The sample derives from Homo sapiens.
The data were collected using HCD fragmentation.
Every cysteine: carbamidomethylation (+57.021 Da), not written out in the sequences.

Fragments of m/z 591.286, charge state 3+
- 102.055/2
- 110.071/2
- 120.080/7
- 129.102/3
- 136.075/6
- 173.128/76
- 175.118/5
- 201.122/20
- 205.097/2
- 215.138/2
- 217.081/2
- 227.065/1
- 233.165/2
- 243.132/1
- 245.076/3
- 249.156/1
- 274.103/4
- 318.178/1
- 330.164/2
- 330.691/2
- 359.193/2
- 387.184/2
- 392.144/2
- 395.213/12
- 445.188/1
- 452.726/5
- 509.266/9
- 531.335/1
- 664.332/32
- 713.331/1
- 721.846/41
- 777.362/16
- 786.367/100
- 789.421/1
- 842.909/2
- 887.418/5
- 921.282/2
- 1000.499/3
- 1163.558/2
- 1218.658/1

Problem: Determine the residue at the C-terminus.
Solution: That is arginine (R).

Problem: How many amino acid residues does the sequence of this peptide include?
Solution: A total of 14 residues.

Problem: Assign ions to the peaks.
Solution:
| m/z | ion |
|---|---|
| 175.118 | y1 |
| 531.335 | y4 |
| 330.691 | y5++ |
| 789.421 | y6 |
| 395.213 | y6++ |
| 452.726 | y7++ |
| 509.266 | y8++ |
| 664.332 | y10++ |
| 721.846 | y11++ |
| 786.367 | y12++ |
| 842.909 | y13++ |
| 201.122 | b2 |
| 330.164 | b3 |
| 445.188 | b4 |
| 887.418 | y7-NH3 |
| 1000.499 | y8-NH3 |
| 1163.558 | y9-NH3 |
| 713.331 | y11-NH3++ |
| 777.362 | y12-H2O++ |
| 173.128 | a2 |
| 215.138 | internal-LE-CO |
| 217.081 | internal-ED-CO |
| 227.065 | internal-ED-H2O |
| 243.132 | internal-LE |
| 245.076 | internal-ED |
| 392.144 | internal-EDF |
| 102.055 | immonium E |
| 120.080 | immonium F |
| 136.075 | immonium Y |

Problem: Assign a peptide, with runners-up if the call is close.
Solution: SLEDFYLDEERTVR (99%)

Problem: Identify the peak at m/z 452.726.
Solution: Peak m/z 452.726 -> y7++: the last 7 residues (DEERTVR), charge 2+.

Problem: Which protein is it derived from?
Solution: Pigment epithelium-derived factor (SERPINF1, P36955), residues 227 to 240.

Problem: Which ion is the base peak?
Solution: Assignment for m/z 786.367: y12++, i.e. the last 12 residues (EDFYLDEERTVR), charge 2+.